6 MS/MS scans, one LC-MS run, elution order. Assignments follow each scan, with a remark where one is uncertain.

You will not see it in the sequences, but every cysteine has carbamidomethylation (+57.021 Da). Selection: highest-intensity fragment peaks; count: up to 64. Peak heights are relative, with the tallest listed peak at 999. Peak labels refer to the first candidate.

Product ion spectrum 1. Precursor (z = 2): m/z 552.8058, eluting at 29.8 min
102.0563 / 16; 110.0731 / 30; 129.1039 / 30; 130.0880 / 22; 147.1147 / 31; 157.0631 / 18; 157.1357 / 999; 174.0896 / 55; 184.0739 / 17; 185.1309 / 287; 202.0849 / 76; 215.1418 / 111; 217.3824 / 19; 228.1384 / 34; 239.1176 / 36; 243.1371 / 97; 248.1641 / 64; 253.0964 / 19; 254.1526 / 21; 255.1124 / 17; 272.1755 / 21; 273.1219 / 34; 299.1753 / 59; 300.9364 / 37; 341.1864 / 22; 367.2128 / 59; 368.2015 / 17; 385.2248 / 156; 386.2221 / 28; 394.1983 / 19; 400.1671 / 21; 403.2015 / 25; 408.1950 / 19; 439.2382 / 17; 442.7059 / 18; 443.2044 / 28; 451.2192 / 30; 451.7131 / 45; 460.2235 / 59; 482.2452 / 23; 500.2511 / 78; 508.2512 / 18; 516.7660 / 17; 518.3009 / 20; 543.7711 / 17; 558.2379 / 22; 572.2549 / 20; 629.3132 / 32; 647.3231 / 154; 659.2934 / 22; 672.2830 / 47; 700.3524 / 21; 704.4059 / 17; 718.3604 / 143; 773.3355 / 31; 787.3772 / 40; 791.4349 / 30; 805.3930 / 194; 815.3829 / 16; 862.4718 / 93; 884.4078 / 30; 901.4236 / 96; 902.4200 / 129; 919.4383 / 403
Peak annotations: imm E = 102.0563, y1-H2O = 129.1039, y1-NH3 = 130.0880, y1 = 147.1147, a2 = 215.1418, b2 = 243.1371, y5 = 518.3009, y7 = 704.4059, y8 = 791.4349, y9 = 862.4718
Candidate sequences:
* LEASSVNGTVK (strong, 90%)
Modified residues: none
Bond coverage: 5 of 10
Precursor neutral mass: 1103.597 Da
Probable co-eluting peptide: AINSAFDHTK (2+), giving b2 = 185.1309, y2 = 248.1641, b3 = 299.1753, y3 = 385.2248, y4 = 500.2511, y5 = 647.3231, y6 = 718.3604, y7 = 805.3930, y8 = 919.4383

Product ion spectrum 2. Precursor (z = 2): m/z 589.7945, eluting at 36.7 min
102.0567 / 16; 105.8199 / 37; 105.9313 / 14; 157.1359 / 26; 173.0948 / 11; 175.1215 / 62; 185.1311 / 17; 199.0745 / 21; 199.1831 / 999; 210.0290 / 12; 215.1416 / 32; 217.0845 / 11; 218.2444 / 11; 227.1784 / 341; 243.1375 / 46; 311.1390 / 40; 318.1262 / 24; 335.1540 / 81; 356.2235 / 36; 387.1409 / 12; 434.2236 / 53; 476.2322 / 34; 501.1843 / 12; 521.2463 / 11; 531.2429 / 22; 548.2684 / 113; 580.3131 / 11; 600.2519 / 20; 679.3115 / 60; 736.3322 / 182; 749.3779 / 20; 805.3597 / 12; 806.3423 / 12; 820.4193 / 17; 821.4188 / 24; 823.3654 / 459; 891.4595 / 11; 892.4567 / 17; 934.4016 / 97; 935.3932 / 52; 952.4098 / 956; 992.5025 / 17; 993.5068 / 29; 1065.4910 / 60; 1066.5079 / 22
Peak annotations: imm E = 102.0567, y1 = 175.1215, internal ES-H2O = 199.0745, a2 = 199.1831, internal IE-CO = 215.1416, internal ES = 217.0845, b2 = 227.1784, internal IE = 243.1375, y2-NH3 = 318.1262, y2 = 335.1540, b3 = 356.2235, y3 = 434.2236, y4-NH3 = 531.2429, y4 = 548.2684, y5 = 679.3115, y6 = 736.3322, y7-H2O = 805.3597, y7-NH3 = 806.3423, y7 = 823.3654, y8-H2O = 934.4016, y8 = 952.4098, y9 = 1065.4910
Candidate sequences:
* LIESGMNVCR (very strong, 99%)
Modified residues: only the fixed ones
Bond coverage: 9 of 9
Precursor neutral mass: 1177.574 Da

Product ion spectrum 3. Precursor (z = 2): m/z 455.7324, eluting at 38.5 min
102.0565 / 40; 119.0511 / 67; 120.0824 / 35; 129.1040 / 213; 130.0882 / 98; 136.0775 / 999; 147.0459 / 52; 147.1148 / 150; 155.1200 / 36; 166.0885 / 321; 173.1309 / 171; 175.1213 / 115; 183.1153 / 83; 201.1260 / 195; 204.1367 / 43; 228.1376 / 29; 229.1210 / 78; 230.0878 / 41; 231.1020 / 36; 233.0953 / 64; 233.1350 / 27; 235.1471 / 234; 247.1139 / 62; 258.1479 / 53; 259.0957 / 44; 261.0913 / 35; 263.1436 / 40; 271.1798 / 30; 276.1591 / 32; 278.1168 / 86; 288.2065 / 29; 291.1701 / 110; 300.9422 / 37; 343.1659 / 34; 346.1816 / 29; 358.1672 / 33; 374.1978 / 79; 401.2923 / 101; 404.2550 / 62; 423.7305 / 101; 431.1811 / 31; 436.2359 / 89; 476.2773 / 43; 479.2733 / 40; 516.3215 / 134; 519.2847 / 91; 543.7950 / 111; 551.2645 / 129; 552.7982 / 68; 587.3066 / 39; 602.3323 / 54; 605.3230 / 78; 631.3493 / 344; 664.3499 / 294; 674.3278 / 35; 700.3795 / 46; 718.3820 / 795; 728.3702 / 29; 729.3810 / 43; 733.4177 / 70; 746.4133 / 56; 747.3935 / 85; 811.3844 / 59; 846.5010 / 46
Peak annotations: imm F = 120.0824, y1 = 175.1213, b2-CH4SO = 183.1153, b2 = 247.1139, p-CH4SO^2 = 423.7305, y3 = 436.2359, y4 = 551.2645, y5 = 664.3499, y6-CH4SO = 747.3935, y6 = 811.3844
Candidate sequences:
* VM[Oxidation]IDNFR (strong, 90%)
Modified residues: oxidation on M2
Bond coverage: 5 of 6
Precursor neutral mass: 909.450 Da
Probable co-eluting peptide: YNIDISGK (2+), giving y1 = 147.1148, y2 = 204.1367, b2 = 278.1168, y3 = 291.1701, y4 = 404.2550, y5 = 519.2847, y7 = 746.4133

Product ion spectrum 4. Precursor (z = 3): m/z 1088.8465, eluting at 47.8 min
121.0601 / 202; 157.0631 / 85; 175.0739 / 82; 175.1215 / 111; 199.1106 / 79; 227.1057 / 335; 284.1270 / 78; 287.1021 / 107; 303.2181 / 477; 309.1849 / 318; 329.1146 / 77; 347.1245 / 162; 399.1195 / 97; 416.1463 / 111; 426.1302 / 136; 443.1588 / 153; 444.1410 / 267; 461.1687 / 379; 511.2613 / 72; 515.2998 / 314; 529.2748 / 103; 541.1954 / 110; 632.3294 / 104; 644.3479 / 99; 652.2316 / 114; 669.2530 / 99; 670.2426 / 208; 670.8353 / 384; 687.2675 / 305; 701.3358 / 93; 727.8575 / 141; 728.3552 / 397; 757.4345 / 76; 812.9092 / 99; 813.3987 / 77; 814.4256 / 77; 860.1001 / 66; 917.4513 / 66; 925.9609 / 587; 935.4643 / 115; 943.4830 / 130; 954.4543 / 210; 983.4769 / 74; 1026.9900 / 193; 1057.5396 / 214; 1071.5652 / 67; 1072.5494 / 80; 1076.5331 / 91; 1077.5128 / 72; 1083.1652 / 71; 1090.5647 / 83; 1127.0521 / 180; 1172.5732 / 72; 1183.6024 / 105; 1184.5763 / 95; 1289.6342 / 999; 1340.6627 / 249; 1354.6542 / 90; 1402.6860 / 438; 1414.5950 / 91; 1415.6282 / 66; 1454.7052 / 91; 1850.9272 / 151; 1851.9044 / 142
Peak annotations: b2-H2O = 157.0631, b2 = 175.0739, y1 = 175.1215, internal PE-CO = 199.1106, internal PE = 227.1057, internal PEG = 284.1270, internal GDN = 287.1021, y2 = 303.2181, b4-H2O = 329.1146, b4 = 347.1245, internal DNGE = 416.1463, b5-H2O = 443.1588, b5-NH3 = 444.1410, b5 = 461.1687, internal PEGLN = 511.2613, y4 = 515.2998, y9^2 = 529.2748, b6-NH3 = 541.1954, y5 = 644.3479, b7-H2O = 669.2530, b7-NH3 = 670.2426, y12^2 = 670.8353, b7 = 687.2675, y13^2 = 727.8575, y6 = 757.4345, y15^2 = 812.9092, y17-NH3^2 = 917.4513, y17^2 = 925.9609, y18^2 = 983.4769, y19^2 = 1026.9900, y9 = 1057.5396, y20^2 = 1076.5331, p-NH3^3 = 1083.1652, y21^2 = 1127.0521, y10 = 1172.5732, y22^2 = 1183.6024, y24^2 = 1289.6342, y12 = 1340.6627, y26^2 = 1402.6860, y13 = 1454.7052, y17 = 1850.9272
Candidate sequences:
* SSGDNPEPDLTVSDPEGLNPADNGELEPDKR (very strong, 99%)
Modified residues: none
Bond coverage: 20 of 30
Precursor neutral mass: 3263.518 Da

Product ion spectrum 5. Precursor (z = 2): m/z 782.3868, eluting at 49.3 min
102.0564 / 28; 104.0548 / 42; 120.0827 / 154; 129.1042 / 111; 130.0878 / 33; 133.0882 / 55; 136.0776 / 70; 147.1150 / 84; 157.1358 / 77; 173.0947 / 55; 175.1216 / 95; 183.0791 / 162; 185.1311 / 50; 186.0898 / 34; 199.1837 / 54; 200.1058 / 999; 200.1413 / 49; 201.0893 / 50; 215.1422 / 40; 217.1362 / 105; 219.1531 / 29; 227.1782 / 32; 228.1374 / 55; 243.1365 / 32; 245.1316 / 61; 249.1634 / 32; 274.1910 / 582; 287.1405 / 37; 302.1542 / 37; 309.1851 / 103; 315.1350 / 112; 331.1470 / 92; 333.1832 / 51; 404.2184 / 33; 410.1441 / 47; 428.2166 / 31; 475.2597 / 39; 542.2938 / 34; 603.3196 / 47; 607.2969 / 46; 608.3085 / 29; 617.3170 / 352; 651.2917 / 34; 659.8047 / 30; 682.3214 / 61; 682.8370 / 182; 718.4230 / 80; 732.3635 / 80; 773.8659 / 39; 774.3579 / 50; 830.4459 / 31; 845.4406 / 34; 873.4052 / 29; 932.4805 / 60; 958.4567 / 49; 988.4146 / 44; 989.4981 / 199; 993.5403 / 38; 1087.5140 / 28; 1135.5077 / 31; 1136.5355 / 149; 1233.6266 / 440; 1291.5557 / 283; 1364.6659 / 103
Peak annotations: imm E = 102.0564, imm M = 104.0548, imm F = 120.0827, y1-H2O = 129.1042, y1-NH3 = 130.0878, y1 = 147.1150, b2-NH3 = 183.0791, b2 = 200.1058, internal IE-CO = 215.1422, internal PF-CO = 217.1362, internal IE = 243.1365, internal PF = 245.1316, internal PFG = 302.1542, b3 = 331.1470, y3 = 333.1832, y4 = 404.2184, y5 = 475.2597, y6 = 603.3196, y12-H2O^2 = 608.3085, y12^2 = 617.3170, y13^2 = 682.8370, y7 = 732.3635, p-NH3^2 = 773.8659, y8 = 845.4406, y9 = 932.4805, y10 = 989.4981, y12 = 1233.6266, y13 = 1364.6659
Candidate sequences:
* AQMPFGSIEQAAGEK (very strong, 99%)
Modified residues: none
Bond coverage: 11 of 14
Precursor neutral mass: 1562.759 Da

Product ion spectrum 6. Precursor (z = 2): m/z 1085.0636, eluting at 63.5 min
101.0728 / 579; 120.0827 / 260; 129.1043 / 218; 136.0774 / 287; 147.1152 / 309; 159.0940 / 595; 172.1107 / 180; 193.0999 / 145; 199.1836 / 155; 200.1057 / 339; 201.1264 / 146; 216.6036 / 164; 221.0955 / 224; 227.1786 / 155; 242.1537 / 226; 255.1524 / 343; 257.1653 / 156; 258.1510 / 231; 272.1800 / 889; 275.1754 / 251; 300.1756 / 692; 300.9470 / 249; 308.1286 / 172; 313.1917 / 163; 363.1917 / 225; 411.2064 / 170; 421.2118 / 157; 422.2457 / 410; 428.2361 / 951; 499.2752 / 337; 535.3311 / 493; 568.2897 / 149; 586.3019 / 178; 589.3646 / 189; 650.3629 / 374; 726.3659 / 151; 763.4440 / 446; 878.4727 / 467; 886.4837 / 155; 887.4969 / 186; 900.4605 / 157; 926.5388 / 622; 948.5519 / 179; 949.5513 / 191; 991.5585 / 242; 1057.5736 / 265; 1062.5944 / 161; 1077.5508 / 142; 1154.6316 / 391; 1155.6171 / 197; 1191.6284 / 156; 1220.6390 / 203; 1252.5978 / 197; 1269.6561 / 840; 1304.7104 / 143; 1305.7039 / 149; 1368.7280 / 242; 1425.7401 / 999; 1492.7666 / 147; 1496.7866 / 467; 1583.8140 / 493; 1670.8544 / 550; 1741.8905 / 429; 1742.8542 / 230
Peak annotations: imm Q = 101.0728, imm F = 120.0827, y1-H2O = 129.1043, imm Y = 136.0774, y1 = 147.1152, imm W = 159.0940, internal QA-CO = 172.1107, internal QA = 200.1057, internal LQ = 242.1537, y2-H2O = 257.1653, y2-NH3 = 258.1510, a2 = 272.1800, y2 = 275.1754, b2 = 300.1756, internal LQA = 313.1917, b3-NH3 = 411.2064, y3 = 422.2457, b3 = 428.2361, b4 = 499.2752, y4 = 535.3311, b5-H2O = 568.2897, b5 = 586.3019, y5 = 650.3629, b7-H2O = 726.3659, y6 = 763.4440, y7 = 878.4727, b9 = 900.4605, y8 = 991.5585, y9 = 1154.6316, y10 = 1269.6561, y11 = 1368.7280, y12 = 1425.7401, y13 = 1496.7866, y14 = 1583.8140, y15 = 1670.8544, y16 = 1741.8905
Candidate sequences:
* WLQASSAGVDYLDLDLFQK (moderate, 65%)
* WIQASSAGVDYLDLDLFQK (very weak, 30%)
Precursor neutral mass: 2168.113 Da

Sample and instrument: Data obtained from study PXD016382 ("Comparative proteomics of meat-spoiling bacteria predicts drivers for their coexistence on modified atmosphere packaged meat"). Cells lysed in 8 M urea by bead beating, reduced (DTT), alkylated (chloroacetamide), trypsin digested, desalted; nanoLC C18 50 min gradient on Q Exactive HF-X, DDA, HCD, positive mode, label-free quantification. The sample: material: bacterial cells; medium: meat simulation medium; time: exponential growth phase. Protease used: trypsin. Peptides were fragmented with HCD and the spectra were recorded on Q Exactive HF-X.